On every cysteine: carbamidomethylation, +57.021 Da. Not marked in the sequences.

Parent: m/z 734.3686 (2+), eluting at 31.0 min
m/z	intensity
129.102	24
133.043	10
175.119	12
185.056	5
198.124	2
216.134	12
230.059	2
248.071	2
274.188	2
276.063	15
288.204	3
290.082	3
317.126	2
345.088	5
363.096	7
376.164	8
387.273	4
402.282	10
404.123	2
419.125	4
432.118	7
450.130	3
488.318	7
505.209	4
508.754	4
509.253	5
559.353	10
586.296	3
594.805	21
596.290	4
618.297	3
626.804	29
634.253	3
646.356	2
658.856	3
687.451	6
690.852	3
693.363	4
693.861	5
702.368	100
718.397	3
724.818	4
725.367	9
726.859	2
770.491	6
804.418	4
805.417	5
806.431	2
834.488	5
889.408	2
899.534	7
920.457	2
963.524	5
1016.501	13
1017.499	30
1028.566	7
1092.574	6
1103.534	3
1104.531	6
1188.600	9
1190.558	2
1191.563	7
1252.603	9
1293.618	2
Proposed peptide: SKCEEM(ox)KATVIR, secure, 99%
Formula: C59H106N18O21S2
Calculated mass: 1466.7221 Da
Mass error: +0.3 ppm
Matched intensity: 59%
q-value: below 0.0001
Neutral mass: 1466.723 Da
Order taken from the database: none
Interpreted peaks:
imm C(cam) 133.043
y1 175.119
b2-H2O 198.124
b2 216.134
y2 288.204
b3 376.164
y3 387.273
internal CEE 419.125
y4 488.318
b4 505.209
y5 559.353
y10-CH4SO^2+ 594.805
y10-NH3^2+ 618.297
y10^2+ 626.804
b5 634.253
y11-CH4SO^2+ 658.856
y6 687.451
y11^2+ 690.852
precursor-CH4SO^2+ 702.368
precursor-H2O^2+ 725.367
y7-CH4SO 770.491
y7 834.488
y8-CH4SO 899.534
y8 963.524
y9 1092.574
y10-CH4SO 1188.600
y10 1252.603
b11 1293.618
Apparently also in the isolation window: CDSSPDSAEDVRK, 2+, precursor 733.32. Ions: b2 276.063, b3 363.096, y3 402.282, b4 450.130, y5 646.356, y7 804.418, y9 1016.501, y10 1103.534, y11 1190.558

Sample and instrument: Organisms in this study: Homo sapiens and Mus musculus. Digest: trypsin. Instrument for these spectra: Q Exactive.